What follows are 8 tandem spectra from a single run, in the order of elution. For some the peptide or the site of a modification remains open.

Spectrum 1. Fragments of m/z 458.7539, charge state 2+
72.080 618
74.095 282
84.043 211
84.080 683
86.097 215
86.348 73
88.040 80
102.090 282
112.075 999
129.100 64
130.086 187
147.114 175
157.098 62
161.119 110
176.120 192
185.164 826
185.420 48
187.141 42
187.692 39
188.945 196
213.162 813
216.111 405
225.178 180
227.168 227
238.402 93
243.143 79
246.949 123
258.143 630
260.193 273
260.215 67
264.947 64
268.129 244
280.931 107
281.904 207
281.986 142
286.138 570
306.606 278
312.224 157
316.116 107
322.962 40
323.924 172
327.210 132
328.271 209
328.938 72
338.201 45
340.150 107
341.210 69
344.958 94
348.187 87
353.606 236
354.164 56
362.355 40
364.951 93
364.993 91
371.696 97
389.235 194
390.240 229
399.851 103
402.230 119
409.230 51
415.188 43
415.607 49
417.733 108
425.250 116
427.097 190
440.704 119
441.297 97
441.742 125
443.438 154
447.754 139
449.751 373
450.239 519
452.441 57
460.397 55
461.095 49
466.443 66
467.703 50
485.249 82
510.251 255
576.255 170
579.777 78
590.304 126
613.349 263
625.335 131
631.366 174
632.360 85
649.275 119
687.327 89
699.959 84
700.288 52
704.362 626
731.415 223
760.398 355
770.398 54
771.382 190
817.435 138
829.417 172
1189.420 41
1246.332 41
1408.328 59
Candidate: (fo)-KEELLEK (confidence 65%) / K(fo)EELLEK (confidence 25%)
Peak labels, assuming the first: {"immonium E-H2O": 84.043, "immonium K-NH3": 84.080, "immonium L/I": 86.097, "a1+": 129.100, "y1-NH3+": 130.086, "y1+": 147.114, "b1+": 157.098, "a2+": 258.143, "b2-H2O+": 268.129, "b2+": 286.138, "y6-H2O++": 371.696, "y3+": 389.235, "b3+": 415.188, "precursor-H2O++": 449.751, "precursor-NH3++": 450.239, "b4-H2O+": 510.251, "y5-H2O+": 613.349, "y5+": 631.366, "y6+": 760.398, "b6+": 770.398}

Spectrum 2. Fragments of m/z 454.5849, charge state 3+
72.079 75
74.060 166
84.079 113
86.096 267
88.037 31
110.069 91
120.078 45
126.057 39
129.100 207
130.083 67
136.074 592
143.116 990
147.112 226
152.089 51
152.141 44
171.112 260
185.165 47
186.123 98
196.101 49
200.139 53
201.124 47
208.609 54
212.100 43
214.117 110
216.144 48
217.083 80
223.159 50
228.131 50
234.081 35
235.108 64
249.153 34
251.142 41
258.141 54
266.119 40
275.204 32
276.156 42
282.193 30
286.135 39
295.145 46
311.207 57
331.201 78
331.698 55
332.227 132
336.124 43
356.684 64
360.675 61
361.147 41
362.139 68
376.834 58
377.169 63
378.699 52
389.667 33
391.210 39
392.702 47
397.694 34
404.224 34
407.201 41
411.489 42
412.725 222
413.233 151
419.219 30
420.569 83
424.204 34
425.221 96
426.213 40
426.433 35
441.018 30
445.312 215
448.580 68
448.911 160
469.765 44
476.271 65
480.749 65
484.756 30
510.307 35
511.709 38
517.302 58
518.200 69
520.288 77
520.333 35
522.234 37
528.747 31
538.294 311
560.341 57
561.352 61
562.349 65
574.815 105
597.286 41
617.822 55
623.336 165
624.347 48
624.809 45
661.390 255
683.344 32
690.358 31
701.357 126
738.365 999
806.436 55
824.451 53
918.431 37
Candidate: (fo)-GKGPGLYTDIGKK (confidence 85%)
Calculated mass: 1360.7351 Da | Share of listed intensity explained: 40% | Bonds covered: 10 of 12
Peak labels: {"y1++": 74.060, "immonium L/I": 86.096, "y1-H2O+": 129.100, "b3++": 136.074, "y1+": 147.112, "a2+": 186.123, "internal GPG": 212.100, "b2+": 214.117, "y4++": 223.159, "y2+": 275.204, "y6++": 331.201, "y3+": 332.227, "b8-H2O++": 392.702, "b5-H2O+": 407.201, "y7++": 412.725, "b5+": 425.221, "y4+": 445.312, "precursor-H2O+++": 448.580, "precursor-NH3+++": 448.911, "b6-H2O+": 520.288, "b6+": 538.294, "y5+": 560.341, "y11++": 574.815, "y6+": 661.390, "b7-H2O+": 683.344, "b7+": 701.357, "y7-H2O+": 806.436, "y7+": 824.451}

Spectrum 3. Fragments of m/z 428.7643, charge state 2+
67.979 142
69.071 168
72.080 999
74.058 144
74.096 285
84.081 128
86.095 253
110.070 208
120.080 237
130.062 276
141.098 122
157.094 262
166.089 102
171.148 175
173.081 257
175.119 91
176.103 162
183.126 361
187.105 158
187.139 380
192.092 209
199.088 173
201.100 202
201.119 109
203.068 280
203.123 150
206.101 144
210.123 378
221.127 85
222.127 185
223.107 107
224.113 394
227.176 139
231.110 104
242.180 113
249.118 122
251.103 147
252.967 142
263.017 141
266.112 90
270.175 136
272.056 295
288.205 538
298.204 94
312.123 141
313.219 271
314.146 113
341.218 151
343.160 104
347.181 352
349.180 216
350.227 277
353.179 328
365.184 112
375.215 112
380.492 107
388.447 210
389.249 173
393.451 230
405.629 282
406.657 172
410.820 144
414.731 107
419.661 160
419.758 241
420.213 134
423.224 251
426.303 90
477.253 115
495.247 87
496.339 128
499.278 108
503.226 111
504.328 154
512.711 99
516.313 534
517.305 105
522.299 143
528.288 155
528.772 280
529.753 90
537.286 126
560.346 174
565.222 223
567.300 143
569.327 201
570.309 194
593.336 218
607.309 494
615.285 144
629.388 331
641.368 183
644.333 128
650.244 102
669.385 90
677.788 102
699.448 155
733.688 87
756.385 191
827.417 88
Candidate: (fo)-KALIDIR (confidence 30%) / K(fo)ALIDIR (confidence 10%)
Peak labels, assuming the first: {"immonium K-NH3": 84.081, "immonium L/I": 86.095, "b1+": 157.094, "y1+": 175.119, "b2-H2O+": 210.123, "y2+": 288.205, "a3+": 313.219, "b3+": 341.218, "precursor-H2O++": 419.758, "y4+": 516.313, "b5+": 569.327}

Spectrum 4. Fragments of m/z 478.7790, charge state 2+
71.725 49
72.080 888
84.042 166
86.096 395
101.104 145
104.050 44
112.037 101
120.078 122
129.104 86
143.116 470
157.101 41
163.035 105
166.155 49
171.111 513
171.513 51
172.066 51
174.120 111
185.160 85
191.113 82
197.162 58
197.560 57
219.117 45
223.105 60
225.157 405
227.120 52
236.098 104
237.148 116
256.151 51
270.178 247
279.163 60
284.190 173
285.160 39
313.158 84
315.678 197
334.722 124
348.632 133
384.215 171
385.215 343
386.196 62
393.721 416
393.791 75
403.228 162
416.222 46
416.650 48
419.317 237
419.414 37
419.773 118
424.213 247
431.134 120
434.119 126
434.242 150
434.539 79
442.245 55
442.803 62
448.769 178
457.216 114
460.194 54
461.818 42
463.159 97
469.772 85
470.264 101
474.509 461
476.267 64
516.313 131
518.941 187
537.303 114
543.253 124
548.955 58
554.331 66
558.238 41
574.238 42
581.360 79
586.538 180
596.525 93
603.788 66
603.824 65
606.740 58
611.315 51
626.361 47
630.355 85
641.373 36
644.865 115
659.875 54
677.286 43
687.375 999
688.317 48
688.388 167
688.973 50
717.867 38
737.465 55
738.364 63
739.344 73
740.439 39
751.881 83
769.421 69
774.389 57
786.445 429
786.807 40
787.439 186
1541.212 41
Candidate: GLVGNIIS(fo)R (confidence 85%)
Calculated mass: 955.5451 Da | Share of listed intensity explained: 45% | Bonds covered: 5 of 8
Peak labels: {"immonium V": 72.080, "immonium L/I": 86.096, "a2+": 143.116, "b2+": 171.111, "b3+": 270.178, "y5++": 315.678, "y3-H2O+": 385.215, "y3-NH3+": 386.196, "y7++": 393.721, "y3+": 403.228, "b5-NH3+": 424.213, "precursor-H2O++": 469.772, "precursor-NH3++": 470.264, "y4+": 516.313, "b6-NH3+": 537.303, "b6+": 554.331, "y5+": 630.355, "y6+": 687.375, "y7-NH3+": 769.421, "y7+": 786.445}

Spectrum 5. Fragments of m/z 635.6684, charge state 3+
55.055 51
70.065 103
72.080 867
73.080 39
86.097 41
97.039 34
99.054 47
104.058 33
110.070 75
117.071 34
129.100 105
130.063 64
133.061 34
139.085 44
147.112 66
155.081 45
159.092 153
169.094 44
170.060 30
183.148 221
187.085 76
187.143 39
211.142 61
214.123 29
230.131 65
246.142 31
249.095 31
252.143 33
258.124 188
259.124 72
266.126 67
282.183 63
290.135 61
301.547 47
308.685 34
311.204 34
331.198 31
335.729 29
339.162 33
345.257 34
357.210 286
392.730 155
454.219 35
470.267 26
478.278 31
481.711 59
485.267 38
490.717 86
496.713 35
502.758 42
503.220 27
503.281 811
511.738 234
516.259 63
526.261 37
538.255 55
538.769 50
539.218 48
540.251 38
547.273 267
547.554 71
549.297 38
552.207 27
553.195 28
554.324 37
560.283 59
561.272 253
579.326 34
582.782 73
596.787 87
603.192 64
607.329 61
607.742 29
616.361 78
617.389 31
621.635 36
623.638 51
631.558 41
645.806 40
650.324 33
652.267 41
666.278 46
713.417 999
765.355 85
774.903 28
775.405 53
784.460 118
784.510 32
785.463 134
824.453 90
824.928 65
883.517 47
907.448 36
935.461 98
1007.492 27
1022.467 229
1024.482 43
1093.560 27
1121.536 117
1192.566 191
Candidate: AWVLHQGDDVAPIPGTTK (confidence 99%)
Calculated mass: 1903.9792 Da | Share of listed intensity explained: 65% | Bonds covered: 11 of 17 | Peptide ends: one end was not made by the enzyme
Peak labels: {"immonium P": 70.065, "immonium V": 72.080, "immonium L/I": 86.097, "immonium H": 110.070, "y1+": 147.112, "internal PG": 155.081, "immonium W": 159.092, "internal PI-CO": 183.148, "internal PI": 211.142, "a2+": 230.131, "y5++": 252.143, "b2+": 258.124, "internal HQ": 266.126, "y6++": 308.685, "y3-H2O+": 331.198, "y7++": 357.210, "y8++": 392.730, "b8++": 454.219, "b4+": 470.267, "internal VLHQ": 478.278, "y5-H2O+": 485.267, "b9-NH3++": 503.220, "y5+": 503.281, "b9++": 511.738, "b10++": 561.272, "b11++": 596.787, "b5+": 607.329, "y6+": 616.361, "y7+": 713.417, "y15++": 774.903, "y8+": 784.460, "y16++": 824.453, "y9+": 883.517, "b8+": 907.448, "b9+": 1022.467, "b10+": 1121.536, "b11+": 1192.566}

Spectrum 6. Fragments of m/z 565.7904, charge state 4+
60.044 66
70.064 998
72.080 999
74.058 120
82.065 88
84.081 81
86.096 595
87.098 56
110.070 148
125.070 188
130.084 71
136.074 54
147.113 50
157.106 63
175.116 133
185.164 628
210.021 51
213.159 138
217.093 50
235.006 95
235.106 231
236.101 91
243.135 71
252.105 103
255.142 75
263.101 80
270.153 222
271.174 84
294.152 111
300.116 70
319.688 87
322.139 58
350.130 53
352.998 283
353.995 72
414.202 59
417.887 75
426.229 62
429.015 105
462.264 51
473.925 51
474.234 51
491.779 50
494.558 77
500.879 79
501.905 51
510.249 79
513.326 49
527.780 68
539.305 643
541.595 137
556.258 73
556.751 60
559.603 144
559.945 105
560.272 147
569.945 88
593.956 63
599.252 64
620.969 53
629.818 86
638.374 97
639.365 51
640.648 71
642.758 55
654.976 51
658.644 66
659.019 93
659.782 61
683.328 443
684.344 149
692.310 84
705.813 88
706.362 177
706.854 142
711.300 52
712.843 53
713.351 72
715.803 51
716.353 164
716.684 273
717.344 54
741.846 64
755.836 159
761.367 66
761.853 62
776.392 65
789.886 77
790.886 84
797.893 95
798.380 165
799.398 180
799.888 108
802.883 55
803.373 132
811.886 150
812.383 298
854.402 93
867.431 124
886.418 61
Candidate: no reliable match

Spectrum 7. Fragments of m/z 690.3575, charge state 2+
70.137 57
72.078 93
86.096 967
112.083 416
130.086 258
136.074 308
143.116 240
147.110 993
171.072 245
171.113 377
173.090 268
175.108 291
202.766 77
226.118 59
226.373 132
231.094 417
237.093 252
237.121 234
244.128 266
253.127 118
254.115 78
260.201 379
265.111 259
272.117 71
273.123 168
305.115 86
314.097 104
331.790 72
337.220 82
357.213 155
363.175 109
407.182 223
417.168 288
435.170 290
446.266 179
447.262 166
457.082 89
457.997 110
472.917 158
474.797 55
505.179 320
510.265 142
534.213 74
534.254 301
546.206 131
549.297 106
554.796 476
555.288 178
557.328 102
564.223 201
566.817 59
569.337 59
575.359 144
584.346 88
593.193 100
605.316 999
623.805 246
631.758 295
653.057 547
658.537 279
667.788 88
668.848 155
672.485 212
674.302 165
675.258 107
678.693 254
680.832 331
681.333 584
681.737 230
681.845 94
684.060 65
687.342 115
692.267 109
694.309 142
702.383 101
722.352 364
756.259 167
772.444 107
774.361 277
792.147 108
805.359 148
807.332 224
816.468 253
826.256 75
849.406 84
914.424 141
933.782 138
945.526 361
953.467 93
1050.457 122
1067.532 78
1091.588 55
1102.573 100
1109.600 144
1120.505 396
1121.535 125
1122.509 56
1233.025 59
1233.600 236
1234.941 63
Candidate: (fo)-AATYEEIKDAIK (confidence 60%)
Peak labels: {"immonium L/I": 86.096, "y1-NH3+": 130.086, "immonium Y": 136.074, "y1+": 147.110, "b2+": 171.072, "a3+": 244.128, "b3-H2O+": 254.115, "y2+": 260.201, "b3+": 272.117, "internal IKD": 357.213, "b4-H2O+": 417.168, "y4+": 446.266, "b5-H2O+": 546.206, "y9++": 554.796, "y5-NH3+": 557.328, "b5+": 564.223, "y10++": 605.316, "b6-H2O+": 675.258, "precursor-NH3++": 681.845, "y7+": 816.468, "y8+": 945.526, "b10+": 1120.505, "b11+": 1233.600}

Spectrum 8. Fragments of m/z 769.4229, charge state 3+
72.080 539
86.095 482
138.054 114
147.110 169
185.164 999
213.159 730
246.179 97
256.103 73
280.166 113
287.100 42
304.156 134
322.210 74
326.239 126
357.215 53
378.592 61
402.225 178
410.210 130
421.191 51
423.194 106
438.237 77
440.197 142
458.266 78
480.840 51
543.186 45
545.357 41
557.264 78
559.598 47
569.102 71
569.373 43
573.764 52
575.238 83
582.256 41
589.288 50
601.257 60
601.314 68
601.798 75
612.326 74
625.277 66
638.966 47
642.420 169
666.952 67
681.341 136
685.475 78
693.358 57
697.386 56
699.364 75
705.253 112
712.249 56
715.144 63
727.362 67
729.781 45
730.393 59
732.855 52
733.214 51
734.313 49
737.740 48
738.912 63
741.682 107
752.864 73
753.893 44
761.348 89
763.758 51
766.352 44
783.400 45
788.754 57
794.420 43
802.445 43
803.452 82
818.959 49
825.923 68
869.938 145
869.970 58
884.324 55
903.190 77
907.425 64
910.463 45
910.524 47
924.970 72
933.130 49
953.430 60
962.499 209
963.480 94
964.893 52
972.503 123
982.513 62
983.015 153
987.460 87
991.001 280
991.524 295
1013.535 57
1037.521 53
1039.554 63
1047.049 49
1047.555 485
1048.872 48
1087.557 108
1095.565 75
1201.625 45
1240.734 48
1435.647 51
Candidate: VILGSVSNHVVNN(deam)GLC(cam)PVTVVK (confidence 80%) / VILGSVSNHVVN(deam)NGLC(cam)PVTVVK (confidence 20%)
Peak labels, assuming the first: {"immonium V": 72.080, "immonium L/I": 86.095, "a2+": 185.164, "b2+": 213.159, "y2+": 246.179, "internal NN(deam)G": 287.100, "b3+": 326.239, "internal LGSV": 357.215, "y8++": 458.266, "y5+": 545.357, "b6+": 569.373, "y11++": 601.314, "y6+": 642.420, "precursor-NH3+++": 763.758, "y7+": 802.445, "y15++": 825.923, "y17-NH3++": 910.463, "y18++": 962.499, "b19-H2O++": 972.503, "y19-NH3++": 982.513, "y19++": 991.001, "y20++": 1047.555, "y21-NH3++": 1095.565, "y11+": 1201.625}

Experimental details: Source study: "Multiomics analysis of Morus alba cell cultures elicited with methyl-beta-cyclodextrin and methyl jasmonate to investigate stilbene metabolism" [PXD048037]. The material is from Morus alba. Conditions of this sample: material: suspension culture cells; extract: total protein, phenol extraction, tryptic digest; time: 48 h. Protease for the digest: trypsin. MS2 spectra: CID, acquired on 6550 iFunnel Q-TOF LC/MS.